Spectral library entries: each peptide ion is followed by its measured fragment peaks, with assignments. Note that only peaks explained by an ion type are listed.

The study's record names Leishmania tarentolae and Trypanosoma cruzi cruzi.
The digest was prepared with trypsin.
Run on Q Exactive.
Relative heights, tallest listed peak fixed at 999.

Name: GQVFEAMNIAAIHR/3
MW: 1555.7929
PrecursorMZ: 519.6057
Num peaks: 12
120.0806 471 immonium F
169.0608 442 b2-NH3
175.1193 238 y1
186.0867 999 b2
249.1218 131 internal FE-CO
277.1187 162 internal FE
312.1778 144 y2
496.2995 345 y4
567.3343 652 y5
680.4191 164 y6
794.4625 326 y7
996.5393 207 y9
Chance of being right: 99%

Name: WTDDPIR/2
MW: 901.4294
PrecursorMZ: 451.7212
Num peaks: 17
70.0658 355 immonium P
74.0607 28 immonium T
86.0969 152 immonium L/I
112.0872 24 immonium R-NH3
158.0929 51 y1-NH3
159.0918 999 immonium W
175.1191 525 y1
260.1386 80 a2
288.1354 39 b2
288.2027 31 y2
367.2448 34 y3-H2O
368.2280 57 y3-NH3
385.2560 810 y3
443.2079 44 precursor-NH3^2
500.2833 173 y4
615.3094 290 y5
716.3580 277 y6
Chance of being right: 99%

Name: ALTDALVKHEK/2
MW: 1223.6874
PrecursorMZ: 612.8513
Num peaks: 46
86.0970 425 immonium L/I
101.1077 21 immonium K
110.0717 38 immonium H
129.1024 130 y1-H2O
130.0863 54 y1-NH3
147.1129 93 y1
157.1337 999 a2
185.1286 497 b2
189.0876 21 internal TD-CO
215.1393 37 internal LT
217.0818 89 internal TD
228.1710 26 internal VK
258.1445 76 y2-H2O
267.1087 53 internal HE
268.1658 20 b3-H2O
276.1546 81 y2
286.1762 76 b3
288.1187 96 internal TDA
300.1560 25 internal DAL
330.1655 18 internal LTD
373.2095 21 a4
383.1942 42 b4-H2O
395.2054 43 y3-H2O
401.2028 101 b4
412.7529 40 y7^2
413.2136 278 y3
444.2456 26 a5
454.2287 41 b5-H2O
470.2659 18 y8^2
472.2385 74 b5
494.2722 18 internal VKHE
520.7899 85 y9^2
523.3005 20 y4-H2O
541.3094 160 y4
567.3148 29 b6-H2O
577.3331 28 y10^2
585.3226 38 b6
603.8467 31 precursor-H2O^2
640.3790 169 y5
753.4619 146 y6
824.4993 139 y7
931.5375 47 b9-H2O
939.5261 187 y8
1022.5594 22 y9-H2O
1040.5754 298 y9
1078.5848 29 b10
Chance of being right: 99%